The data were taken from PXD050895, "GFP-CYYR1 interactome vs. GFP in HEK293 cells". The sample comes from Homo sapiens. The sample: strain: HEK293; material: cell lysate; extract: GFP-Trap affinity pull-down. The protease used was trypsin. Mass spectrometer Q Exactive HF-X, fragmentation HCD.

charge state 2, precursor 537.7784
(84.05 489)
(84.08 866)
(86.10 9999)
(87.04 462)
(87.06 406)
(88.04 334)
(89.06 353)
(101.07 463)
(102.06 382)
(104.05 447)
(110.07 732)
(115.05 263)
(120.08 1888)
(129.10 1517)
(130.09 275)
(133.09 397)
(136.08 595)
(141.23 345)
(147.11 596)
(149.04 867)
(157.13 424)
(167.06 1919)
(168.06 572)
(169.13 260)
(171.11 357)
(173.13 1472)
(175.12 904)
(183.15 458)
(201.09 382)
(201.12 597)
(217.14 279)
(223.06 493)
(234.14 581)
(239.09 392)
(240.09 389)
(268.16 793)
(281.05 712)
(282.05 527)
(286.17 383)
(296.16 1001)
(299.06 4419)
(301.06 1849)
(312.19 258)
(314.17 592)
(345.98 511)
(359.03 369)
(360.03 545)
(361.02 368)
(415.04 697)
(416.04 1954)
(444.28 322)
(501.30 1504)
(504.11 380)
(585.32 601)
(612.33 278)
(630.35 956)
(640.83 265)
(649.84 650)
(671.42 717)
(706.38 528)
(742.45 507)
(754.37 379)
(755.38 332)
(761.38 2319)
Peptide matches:
- [+42.0106]-ASIMEGPLSK, probability 99%
Elemental formula: C46H79N11O16S; Intensity explained: 42%; Bond coverage: 7 of 9; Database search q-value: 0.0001; Stretches of unproven order: A1-S2, P7-L8
Ion assignments: E-18 immonium 84.05 | K-17 immonium 84.08 | L/I immonium 86.10 | E immonium 102.06 | M immonium 104.05 | y1-18 129.10 | y1-17 130.09 | y1 147.11 | b2 201.09 | y2 234.14 | internal-GPL 268.16 | a3 286.17 | b3-18 296.16 | b3 314.17 | y4 444.28 | y5 501.30 | y6-18 612.33 | y6 630.35 | y7 761.38